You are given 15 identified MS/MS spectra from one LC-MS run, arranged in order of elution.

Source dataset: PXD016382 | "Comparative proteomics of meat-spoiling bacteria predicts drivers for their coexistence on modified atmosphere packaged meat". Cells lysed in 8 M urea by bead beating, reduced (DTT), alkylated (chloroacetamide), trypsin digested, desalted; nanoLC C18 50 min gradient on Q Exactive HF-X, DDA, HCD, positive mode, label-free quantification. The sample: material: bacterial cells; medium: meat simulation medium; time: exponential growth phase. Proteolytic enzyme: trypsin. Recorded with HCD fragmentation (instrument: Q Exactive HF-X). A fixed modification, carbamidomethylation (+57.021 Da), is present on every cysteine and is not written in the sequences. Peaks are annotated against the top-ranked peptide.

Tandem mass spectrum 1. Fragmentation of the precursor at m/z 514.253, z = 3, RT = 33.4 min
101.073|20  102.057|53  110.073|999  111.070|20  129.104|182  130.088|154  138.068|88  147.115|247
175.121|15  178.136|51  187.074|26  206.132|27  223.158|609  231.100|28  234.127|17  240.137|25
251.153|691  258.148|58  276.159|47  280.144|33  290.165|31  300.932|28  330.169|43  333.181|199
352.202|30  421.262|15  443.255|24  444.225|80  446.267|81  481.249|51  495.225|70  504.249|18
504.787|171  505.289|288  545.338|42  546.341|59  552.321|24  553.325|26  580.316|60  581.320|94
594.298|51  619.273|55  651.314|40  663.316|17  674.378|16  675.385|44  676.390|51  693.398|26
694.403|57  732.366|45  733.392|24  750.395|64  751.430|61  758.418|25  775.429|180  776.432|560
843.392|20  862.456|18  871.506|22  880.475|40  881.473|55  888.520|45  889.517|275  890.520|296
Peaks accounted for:
- y1 +K, 147.12
- y4 +DNQ, 504.25
- y5 +D, 619.27
- y6 +L, 732.37
- b2 +HL, 251.15
- b4 +ED, 495.23
- b5 +V, 594.30
- y1-H2O, 129.10
- y1-NH3, 130.09
- y2-NH3, 258.15
- y7-NH3, 843.39
- b6-H2O, 663.32
- a2, 223.16
- a3, 352.20
- Imm-Q, 101.07
- Imm-E, 102.06
- Imm-H, 110.07
Likeliest peptide: HLEDVSQLDDNQK [0.99]
Formula: C63H101N19O26; Calculated mass: 1539.7165 Da; Matched intensity: 48%
Likely also present: HLTEVLGEK [z=2] - y2 276.16, y3 333.18, y4 446.27, b4 481.25, y5 545.34, b5 580.32, y6 674.38, b6 693.40, y7 775.43, y8 888.52

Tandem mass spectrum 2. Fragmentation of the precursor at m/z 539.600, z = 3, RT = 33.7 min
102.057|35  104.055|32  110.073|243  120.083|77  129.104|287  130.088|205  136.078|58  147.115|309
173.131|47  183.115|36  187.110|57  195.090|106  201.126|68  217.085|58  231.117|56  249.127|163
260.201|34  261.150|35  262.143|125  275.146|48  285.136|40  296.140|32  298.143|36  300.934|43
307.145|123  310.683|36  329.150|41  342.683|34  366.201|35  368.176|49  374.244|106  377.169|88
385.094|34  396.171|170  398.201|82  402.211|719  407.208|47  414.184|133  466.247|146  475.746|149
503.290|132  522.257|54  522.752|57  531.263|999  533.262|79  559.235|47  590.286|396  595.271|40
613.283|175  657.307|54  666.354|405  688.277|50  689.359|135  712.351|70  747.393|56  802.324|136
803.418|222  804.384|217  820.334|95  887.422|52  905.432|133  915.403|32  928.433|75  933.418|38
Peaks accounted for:
- y1 +K, 147.12
- y2 +D, 262.14
- y3 +D, 377.17
- y5 +GV, 533.26
- y6 +G, 590.29
- y7 +V, 689.36
- y8 +D, 804.38
- y9 +T, 905.43
- b2 +GH, 195.09
- b3 +T, 296.14
- b5 +VA, 466.25
- b6 +M(+15.99), 613.28
- b6++, 307.15
- b7 +V, 712.35
- b8++ +T, 407.21
- b9 +D, 928.43
- y1-H2O, 129.10
- y1-NH3, 130.09
- y9-H2O, 887.42
- b6-H2O, 595.27
- b6-H2O++, 298.14
- b8-H2O++, 398.20
- internal DVGG, 329.15
- Imm-M, 104.06
- Imm-H, 110.07
Likeliest peptide: GHTVAM(+15.99)VTDVGGVDDK [0.99]
Formula: C66H109N19O26S; Calculated mass: 1615.7512 Da; Matched intensity: 41%

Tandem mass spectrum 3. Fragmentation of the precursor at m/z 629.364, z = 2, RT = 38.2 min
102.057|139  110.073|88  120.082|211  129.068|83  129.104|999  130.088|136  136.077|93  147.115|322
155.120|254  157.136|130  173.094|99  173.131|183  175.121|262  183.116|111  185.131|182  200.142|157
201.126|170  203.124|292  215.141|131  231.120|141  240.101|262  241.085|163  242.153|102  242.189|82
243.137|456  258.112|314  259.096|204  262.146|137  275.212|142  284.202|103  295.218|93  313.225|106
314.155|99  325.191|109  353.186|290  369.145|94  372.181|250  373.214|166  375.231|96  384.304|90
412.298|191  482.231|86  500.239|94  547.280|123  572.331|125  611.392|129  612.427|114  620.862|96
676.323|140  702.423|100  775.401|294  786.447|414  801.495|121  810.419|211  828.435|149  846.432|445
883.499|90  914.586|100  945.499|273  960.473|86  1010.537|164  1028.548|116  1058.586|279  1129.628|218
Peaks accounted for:
- y1 +K, 147.12
- y2 +D, 262.15
- y3 +I, 375.23
- y5 +GD, 547.28
- y6 +E, 676.32
- y7 +V, 775.40
- y8 +A, 846.43
- y9 +V, 945.50
- y10 +L, 1058.59
- y11 +A, 1129.63
- b2 +KA, 200.14
- b3 +L, 313.23
- b4 +V, 412.30
- b9, 883.50
- y1-H2O, 129.10
- y1-NH3, 130.09
- b2-NH3, 183.12
- b3-H2O, 295.22
- a4, 384.30
- internal ALV, 284.20
- Imm-E, 102.06
Likeliest peptide: KALVAVEGDIDK [0.99]
Formula: C55H96N14O19; Calculated mass: 1256.6976 Da; Matched intensity: 39%

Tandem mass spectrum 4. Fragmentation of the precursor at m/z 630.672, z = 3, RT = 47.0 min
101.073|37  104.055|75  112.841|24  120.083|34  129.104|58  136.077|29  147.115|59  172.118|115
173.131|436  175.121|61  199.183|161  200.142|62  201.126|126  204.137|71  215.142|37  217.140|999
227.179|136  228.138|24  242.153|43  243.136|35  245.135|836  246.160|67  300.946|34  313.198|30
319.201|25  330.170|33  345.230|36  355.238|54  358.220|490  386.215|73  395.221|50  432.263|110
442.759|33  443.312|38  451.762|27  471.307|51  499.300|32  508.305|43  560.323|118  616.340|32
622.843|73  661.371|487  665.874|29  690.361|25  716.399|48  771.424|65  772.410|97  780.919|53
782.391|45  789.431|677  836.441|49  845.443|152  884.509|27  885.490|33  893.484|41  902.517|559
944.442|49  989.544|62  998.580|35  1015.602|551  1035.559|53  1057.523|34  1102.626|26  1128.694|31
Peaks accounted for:
- y1 +K, 147.12
- y3 +TA, 319.20
- y9, 989.54
- y10 +L, 1102.63
- y11++ +E, 616.34
- y12++ +V, 665.87
- y13++ +T, 716.40
- y14++ +E, 780.92
- y15++ +E, 845.44
- b2 +SL, 201.13
- b3 +E, 330.17
- y1-H2O, 129.10
- y2-H2O, 200.14
- y14-NH3++, 772.41
- y15-H2O++, 836.44
- a2, 173.13
Likeliest peptide: SLEETVELGKNEIETAK [0.99]
Formula: C80H136N20O32; Calculated mass: 1888.9630 Da; Matched intensity: 17%
Likely also present: MILLQTQSVAR [z=2] - y1 175.12, b2 245.14, y2 246.16, y3 345.23, b3 358.22, y4 432.26, b4 471.31, y5 560.32, y6 661.37, y7 789.43, y8 902.52, y9 1015.60, y10 1128.69

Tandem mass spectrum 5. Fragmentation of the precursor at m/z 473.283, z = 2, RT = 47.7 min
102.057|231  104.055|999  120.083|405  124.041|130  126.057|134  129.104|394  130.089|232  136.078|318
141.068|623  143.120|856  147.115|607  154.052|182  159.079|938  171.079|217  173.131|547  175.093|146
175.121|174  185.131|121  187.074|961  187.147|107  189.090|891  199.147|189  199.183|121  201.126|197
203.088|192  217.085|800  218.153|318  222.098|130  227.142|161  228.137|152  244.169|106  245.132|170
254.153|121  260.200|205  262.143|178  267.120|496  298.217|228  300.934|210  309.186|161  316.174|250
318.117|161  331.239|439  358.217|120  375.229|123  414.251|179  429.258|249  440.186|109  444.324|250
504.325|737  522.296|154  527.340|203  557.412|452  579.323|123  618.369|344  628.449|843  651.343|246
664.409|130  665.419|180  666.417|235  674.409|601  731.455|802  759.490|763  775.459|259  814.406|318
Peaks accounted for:
- y1 +K, 147.12
- y2 +A, 218.15
- y3 +I, 331.24
- y4 +I, 444.32
- y5 +L, 557.41
- y6 +A, 628.45
- y7 +M, 759.49
- b2 +GE, 187.07
- b3 +M, 318.12
- y1-H2O, 129.10
- y1-NH3, 130.09
- y2-NH3, 201.13
- a2, 159.08
- internal ALI, 298.22
- internal MAL, 316.17
- internal MALI, 429.26
- Imm-E, 102.06
- Imm-M, 104.06
Likeliest peptide: GEMALIIAK [0.99]
Formula: C42H76N10O12S; Calculated mass: 944.5365 Da; Matched intensity: 39%

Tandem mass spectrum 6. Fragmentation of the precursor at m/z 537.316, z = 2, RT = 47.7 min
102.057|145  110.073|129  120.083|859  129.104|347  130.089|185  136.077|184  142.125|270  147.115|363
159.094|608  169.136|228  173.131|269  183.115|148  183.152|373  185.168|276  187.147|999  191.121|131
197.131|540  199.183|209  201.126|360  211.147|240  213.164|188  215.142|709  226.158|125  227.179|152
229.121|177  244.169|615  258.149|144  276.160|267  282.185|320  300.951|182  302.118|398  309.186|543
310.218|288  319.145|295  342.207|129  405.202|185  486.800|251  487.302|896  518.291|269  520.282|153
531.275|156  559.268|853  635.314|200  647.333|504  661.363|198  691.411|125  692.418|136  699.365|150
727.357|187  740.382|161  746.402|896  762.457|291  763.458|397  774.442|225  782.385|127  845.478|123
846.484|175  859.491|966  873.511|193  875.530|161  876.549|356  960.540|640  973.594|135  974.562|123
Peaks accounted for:
- y1 +K, 147.12
- y2 +E, 276.16
- y3 +E, 405.20
- y4 +L, 518.29
- y5 +E, 647.33
- y6 +V, 746.40
- y7 +I, 859.49
- y8 +T, 960.54
- b2 +IT, 215.14
- y1-H2O, 129.10
- y1-NH3, 130.09
- y2-H2O, 258.15
- b2-H2O, 197.13
- b3-H2O, 310.22
- a2, 187.15
- internal IVE, 342.21
- Imm-E, 102.06
Likeliest peptide: ITIVELEEK [0.99]
Formula: C48H84N10O17; Calculated mass: 1072.6016 Da; Matched intensity: 37%
Likely also present: RWSEPATFDFEPK [z=3] - y2 244.17, y4 520.28, b4 559.27, y5 635.31, y6 782.39

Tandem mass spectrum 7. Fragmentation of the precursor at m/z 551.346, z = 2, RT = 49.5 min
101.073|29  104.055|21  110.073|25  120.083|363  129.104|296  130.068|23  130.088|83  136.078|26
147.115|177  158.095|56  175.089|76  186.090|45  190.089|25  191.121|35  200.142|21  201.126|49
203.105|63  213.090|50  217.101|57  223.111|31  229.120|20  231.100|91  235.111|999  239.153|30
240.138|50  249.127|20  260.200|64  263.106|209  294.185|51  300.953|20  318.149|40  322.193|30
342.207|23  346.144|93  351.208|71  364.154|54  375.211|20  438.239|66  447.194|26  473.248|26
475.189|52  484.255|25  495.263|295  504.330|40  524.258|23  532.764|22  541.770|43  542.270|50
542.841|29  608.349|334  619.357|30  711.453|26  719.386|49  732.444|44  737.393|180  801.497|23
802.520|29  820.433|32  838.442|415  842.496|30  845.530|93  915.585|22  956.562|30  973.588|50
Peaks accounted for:
- y1 +K, 147.12
- y2 +L, 260.20
- y4 +LM, 504.33
- y5 +D, 619.36
- y6 +I, 732.44
- y7 +I, 845.53
- y8 +Q, 973.59
- b6, 711.45
- b7 +M, 842.50
- y1-H2O, 129.10
- y1-NH3, 130.09
- y8-NH3, 956.56
- b2-H2O, 239.15
- b2-NH3, 240.14
- prec-NH3++, 542.84
- Imm-Q, 101.07
- Imm-M, 104.06
Likeliest peptide: KQIIDLMLK [0.90]
Formula: C50H92N12O13S; Calculated mass: 1100.6628 Da; Matched intensity: 20%

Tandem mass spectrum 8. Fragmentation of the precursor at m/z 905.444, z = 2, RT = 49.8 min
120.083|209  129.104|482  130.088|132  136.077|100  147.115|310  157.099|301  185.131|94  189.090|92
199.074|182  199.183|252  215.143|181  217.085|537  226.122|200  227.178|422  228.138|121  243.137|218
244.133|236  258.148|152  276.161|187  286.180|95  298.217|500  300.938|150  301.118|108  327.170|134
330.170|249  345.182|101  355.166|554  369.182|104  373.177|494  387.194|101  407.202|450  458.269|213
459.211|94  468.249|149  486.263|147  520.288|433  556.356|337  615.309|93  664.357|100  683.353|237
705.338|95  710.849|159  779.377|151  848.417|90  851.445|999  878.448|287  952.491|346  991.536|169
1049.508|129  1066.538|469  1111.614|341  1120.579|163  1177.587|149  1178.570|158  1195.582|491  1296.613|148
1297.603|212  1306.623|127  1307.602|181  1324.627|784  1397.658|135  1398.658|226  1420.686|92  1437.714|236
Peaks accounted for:
- y1 +K, 147.12
- y2 +E, 276.16
- y3 +M, 407.20
- y4 +L, 520.29
- y5 +Y, 683.35
- y7 +PA, 851.45
- y8 +T, 952.49
- y9 +N, 1066.54
- y10 +E, 1195.58
- y11 +E, 1324.63
- y12 +I, 1437.71
- b2 +GV, 157.10
- b3 +S, 244.13
- b4 +E, 373.18
- b5 +I, 486.26
- b6 +E, 615.31
- y1-NH3, 130.09
- y2-H2O, 258.15
- y9-NH3, 1049.51
- y11-H2O, 1306.62
- y11-NH3, 1307.60
- y12-NH3, 1420.69
- y12-NH3++, 710.85
- b3-H2O, 226.12
- b4-H2O, 355.17
- b5-H2O, 468.25
- a2, 129.10
- a4, 345.18
- a5, 458.27
- internal SE-CO, 189.09
- internal SE-H2O, 199.07
- internal EI-CO, 215.14
- internal SE, 217.09
- internal EI, 243.14
- internal SEI, 330.17
- internal SEIE, 459.21
- internal PAYLME, 705.34
- Imm-Y, 136.08
Likeliest peptide: GVSEIEENTPAYLMEK [0.99]
Formula: C78H124N18O29S; Calculated mass: 1808.8502 Da; Matched intensity: 68%

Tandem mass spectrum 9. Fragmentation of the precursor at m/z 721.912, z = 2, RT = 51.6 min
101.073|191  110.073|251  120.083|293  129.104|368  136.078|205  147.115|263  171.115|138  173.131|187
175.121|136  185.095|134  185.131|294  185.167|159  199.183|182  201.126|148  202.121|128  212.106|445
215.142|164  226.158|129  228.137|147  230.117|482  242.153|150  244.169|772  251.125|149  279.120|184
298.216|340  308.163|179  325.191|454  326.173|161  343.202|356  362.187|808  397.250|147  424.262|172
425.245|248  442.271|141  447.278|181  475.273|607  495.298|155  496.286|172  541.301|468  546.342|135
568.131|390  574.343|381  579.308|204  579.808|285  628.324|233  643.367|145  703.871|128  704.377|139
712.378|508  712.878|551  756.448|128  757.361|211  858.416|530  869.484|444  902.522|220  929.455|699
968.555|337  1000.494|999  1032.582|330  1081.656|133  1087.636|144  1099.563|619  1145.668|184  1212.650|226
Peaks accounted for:
- y1 +K, 147.12
- y2 +P, 244.17
- y5 +PAE, 541.30
- y8 +SIQ, 869.48
- y9 +V, 968.56
- b3 +(-17.03)-QLH, 362.19
- b4 +L, 475.27
- b5 +V, 574.34
- b8 +SIQ, 902.52
- y1-H2O, 129.10
- y2-H2O, 226.16
- b6-H2O, 643.37
- b7-H2O, 756.45
- a4, 447.28
- Imm-Q, 101.07
- Imm-H, 110.07
Likeliest peptide: (-17.03)-QLHLVSIQPAEPK [0.99]
Formula: C66H107N17O19; Calculated mass: 1441.7929 Da; Matched intensity: 31%

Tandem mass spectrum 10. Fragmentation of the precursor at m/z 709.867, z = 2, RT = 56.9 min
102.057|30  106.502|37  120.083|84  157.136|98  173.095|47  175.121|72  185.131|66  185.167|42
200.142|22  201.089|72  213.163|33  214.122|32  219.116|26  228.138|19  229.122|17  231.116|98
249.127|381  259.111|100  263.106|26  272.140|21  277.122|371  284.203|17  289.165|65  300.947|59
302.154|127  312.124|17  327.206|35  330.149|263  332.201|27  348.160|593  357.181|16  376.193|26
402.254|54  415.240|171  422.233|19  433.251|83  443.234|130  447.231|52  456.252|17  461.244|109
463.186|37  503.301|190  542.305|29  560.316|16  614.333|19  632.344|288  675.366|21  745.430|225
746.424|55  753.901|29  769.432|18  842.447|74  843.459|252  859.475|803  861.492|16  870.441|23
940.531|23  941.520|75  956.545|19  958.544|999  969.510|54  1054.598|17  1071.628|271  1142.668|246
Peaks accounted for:
- y1 +R, 175.12
- y3 +NL, 402.25
- y5 +SW, 675.37
- y7 +PA, 843.46
- y7++, 422.23
- y8 +L, 956.55
- b2 +AE, 201.09
- b3 +F, 348.16
- b4 +D, 463.19
- b3-H2O, 330.15
- a2, 173.10
- internal FDL, 376.19
- Imm-E, 102.06
- Imm-F, 120.08
Likeliest peptide: AEFDLPASWNLR [0.95]
Formula: C65H95N17O19; Calculated mass: 1417.6990 Da; Matched intensity: 22%
Likely also present: EFAIVNLETLNR [z=2] - b2 277.12, y2 289.17, b4 461.24, y4 503.30, b5 560.32, y5 632.34, y6 745.43, y7 859.48, y8 958.54, y9 1071.63, y10 1142.67

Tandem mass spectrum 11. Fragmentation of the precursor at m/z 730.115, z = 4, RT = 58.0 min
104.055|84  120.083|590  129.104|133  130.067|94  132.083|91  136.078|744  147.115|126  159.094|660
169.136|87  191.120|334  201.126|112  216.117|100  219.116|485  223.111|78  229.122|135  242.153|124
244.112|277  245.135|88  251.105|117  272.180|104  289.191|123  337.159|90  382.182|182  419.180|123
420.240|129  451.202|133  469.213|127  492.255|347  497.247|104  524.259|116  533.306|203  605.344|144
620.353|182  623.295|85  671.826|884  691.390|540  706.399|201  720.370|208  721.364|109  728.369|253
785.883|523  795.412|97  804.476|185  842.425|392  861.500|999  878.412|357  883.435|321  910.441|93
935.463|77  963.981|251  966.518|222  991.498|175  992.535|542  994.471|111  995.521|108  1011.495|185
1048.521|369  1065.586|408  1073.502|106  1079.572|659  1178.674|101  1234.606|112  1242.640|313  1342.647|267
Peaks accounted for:
- y6, 795.41
- y7 +D, 910.44
- y8 +Y, 1073.50
- y9+++ +A, 382.18
- y10++ +T, 623.30
- y11 +P, 1342.65
- y11++, 671.83
- y12++ +L, 728.37
- y13++ +D, 785.88
- y13+++, 524.26
- y14++ +I, 842.43
- y15++ +W, 935.46
- y16++ +G, 963.98
- b9, 878.41
- b10 +L, 991.50
- b11 +G, 1048.52
- b12 +W, 1234.61
- internal ID-CO, 201.13
- internal GW-CO, 216.12
- internal ID, 229.12
- internal GW, 244.11
- Imm-F, 120.08
- Imm-Y, 136.08
- Imm-W, 159.09
Likeliest peptide: KGTGQGSDFLGWIDLPTAYDKEEFSR [0.90]
Formula: C131H193N33O43; Calculated mass: 2916.3930 Da; Matched intensity: 44%
Likely also present: FAYSMGIASIMAAK [z=2] - y1 147.12, b2 219.12, y3 289.19, b4 469.21, y6 620.35, y7 691.39, y8 804.48, y9 861.50, y10 992.54, y11 1079.57, y12 1242.64

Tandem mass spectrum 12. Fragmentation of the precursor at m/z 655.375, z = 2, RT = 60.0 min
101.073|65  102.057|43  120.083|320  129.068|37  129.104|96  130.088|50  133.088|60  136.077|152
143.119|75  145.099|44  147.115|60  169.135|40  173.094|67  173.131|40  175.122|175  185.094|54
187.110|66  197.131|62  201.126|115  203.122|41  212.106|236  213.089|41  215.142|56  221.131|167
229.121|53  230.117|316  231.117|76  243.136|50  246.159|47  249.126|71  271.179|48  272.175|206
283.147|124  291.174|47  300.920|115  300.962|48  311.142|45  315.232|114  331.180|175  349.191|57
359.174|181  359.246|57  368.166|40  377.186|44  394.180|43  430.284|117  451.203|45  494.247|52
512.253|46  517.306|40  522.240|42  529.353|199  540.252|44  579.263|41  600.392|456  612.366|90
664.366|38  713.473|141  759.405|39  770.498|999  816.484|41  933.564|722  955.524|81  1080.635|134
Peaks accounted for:
- y1 +R, 175.12
- y2 +A, 246.16
- y3 +L, 359.25
- y4 +A, 430.28
- y5 +V, 529.35
- y6 +A, 600.39
- y7 +I, 713.47
- y8 +G, 770.50
- y9 +Y, 933.56
- y10 +F, 1080.64
- b2 +GA, 129.07
- b3 +T, 230.12
- b4 +F, 377.19
- b5 +Y, 540.25
- b3-H2O, 212.11
- b4-H2O, 359.17
- b5-H2O, 522.24
- b6-H2O, 579.26
- a2, 101.07
- a4, 349.19
- internal AT-CO, 145.10
- internal AT, 173.09
- internal TF-CO, 221.13
- internal TF-H2O, 231.12
- internal TF, 249.13
- internal FY-CO, 283.15
- internal FY, 311.14
- internal FYG, 368.17
- Imm-F, 120.08
- Imm-Y, 136.08
Likeliest peptide: GATFYGIAVALAR [0.99]
Formula: C61H96N16O16; Calculated mass: 1308.7190 Da; Matched intensity: 70%

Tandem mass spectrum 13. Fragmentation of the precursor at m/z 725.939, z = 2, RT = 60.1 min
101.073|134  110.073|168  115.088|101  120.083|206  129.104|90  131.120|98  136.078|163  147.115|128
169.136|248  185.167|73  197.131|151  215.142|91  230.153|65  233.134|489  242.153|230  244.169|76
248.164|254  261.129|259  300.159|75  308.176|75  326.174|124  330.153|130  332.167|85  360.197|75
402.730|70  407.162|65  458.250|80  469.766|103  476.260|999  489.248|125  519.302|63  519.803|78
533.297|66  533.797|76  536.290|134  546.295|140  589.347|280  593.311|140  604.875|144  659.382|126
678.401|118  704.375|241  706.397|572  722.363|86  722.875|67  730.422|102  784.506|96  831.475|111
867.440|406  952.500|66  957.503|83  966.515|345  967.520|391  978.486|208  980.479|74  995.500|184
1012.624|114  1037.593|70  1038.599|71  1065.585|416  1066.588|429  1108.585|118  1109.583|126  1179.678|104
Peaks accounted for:
- y1 +K, 147.12
- y2 +P, 244.17
- y8, 784.51
- y10 +EV, 1012.62
- y12++ +PV, 604.88
- b10, 1037.59
- y1-H2O, 129.10
- a2, 215.14
- b10 iso1, 1038.60
Likeliest peptide: ELPVEVAIVSGLPK [0.90]
Formula: C67H115N15O20; Calculated mass: 1449.8443 Da; Matched intensity: 8%
Likely also present: GLDIHGLPYVIQYDLPMTK [z=3] - y2 248.16, y4 476.26, b5 536.29, y5 589.35, b6 593.31, y6 704.38, b7 706.40, y7 867.44, b9 966.52, y8 995.50, b10 1065.59, y9 1108.59

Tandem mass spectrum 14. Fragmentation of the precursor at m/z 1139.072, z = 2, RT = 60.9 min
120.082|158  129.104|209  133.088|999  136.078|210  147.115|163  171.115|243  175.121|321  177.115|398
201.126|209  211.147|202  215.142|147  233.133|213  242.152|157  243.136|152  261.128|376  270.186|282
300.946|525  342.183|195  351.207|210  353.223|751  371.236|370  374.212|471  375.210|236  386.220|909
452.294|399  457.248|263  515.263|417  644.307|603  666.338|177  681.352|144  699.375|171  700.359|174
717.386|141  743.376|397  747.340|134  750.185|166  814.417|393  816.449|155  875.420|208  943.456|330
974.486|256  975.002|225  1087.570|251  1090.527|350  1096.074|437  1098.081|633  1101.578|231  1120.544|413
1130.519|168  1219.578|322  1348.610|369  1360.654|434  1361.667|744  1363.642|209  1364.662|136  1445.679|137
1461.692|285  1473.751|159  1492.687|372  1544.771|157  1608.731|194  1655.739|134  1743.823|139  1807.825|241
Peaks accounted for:
- y1 +R, 175.12
- y3 +PN, 386.22
- y4 +E, 515.26
- y5 +E, 644.31
- y6 +V, 743.38
- y7 +A, 814.42
- y8 +E, 943.46
- y9 +F, 1090.53
- y10 +E, 1219.58
- y11 +E, 1348.61
- y12 +L, 1461.69
- y13 +M(+15.99), 1608.73
- y15 +AQ, 1807.83
- b2 +GI, 171.12
- b3 +V, 270.19
- b4 +T, 371.24
- b8, 816.45
- b4-H2O, 353.22
- b5-H2O, 452.29
- Imm-F, 120.08
Likeliest peptide: GIVTVAQM(+15.99)LEEFEAVEEPNR [0.99]
Formula: C98H157N25O35S; Calculated mass: 2276.0995 Da; Matched intensity: 39%

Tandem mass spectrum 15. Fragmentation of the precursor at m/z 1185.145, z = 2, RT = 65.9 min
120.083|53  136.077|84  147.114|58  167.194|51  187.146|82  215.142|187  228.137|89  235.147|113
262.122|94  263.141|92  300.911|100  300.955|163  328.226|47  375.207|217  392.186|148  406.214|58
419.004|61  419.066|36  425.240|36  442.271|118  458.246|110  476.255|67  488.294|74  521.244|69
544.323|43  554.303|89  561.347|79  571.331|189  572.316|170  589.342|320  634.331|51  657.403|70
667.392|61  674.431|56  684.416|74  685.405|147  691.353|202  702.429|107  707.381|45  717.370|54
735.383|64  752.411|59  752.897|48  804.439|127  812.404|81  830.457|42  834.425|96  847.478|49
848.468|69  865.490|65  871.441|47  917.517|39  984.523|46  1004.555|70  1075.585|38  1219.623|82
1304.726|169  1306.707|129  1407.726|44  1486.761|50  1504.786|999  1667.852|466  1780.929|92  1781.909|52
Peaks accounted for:
- y1 +K, 147.11
- y3 +CV, 406.21
- y4 +D, 521.24
- y5 +L, 634.33
- y6 +G, 691.35
- y7 +L, 804.44
- y8 +I, 917.52
- y9 +S, 1004.56
- y10 +A, 1075.59
- y14, 1407.73
- y15 +P, 1504.79
- y15++, 752.90
- y16 +Y, 1667.85
- y16++, 834.43
- y17 +I, 1780.93
- b2 +TL, 215.14
- b3 +L, 328.23
- b4 +N, 442.27
- b5 +F, 589.34
- b6 +I, 702.43
- b7 +Y, 865.49
- y15-H2O, 1486.76
- b4-NH3, 425.24
- b5-H2O, 571.33
- b5-NH3, 572.32
- b6-H2O, 684.42
- b6-NH3, 685.41
- b7-H2O, 847.48
- b7-NH3, 848.47
- a2, 187.15
- a5, 561.35
- a6, 674.43
- internal LN, 228.14
- internal NF, 262.12
- internal LNF, 375.21
- internal LLNF, 488.29
- Imm-F, 120.08
- Imm-Y, 136.08
Likeliest peptide: TLLNFIYPTSGSASILGLDCVK [0.99]
Formula: C107H173N25O33S; Calculated mass: 2368.2348 Da; Matched intensity: 70%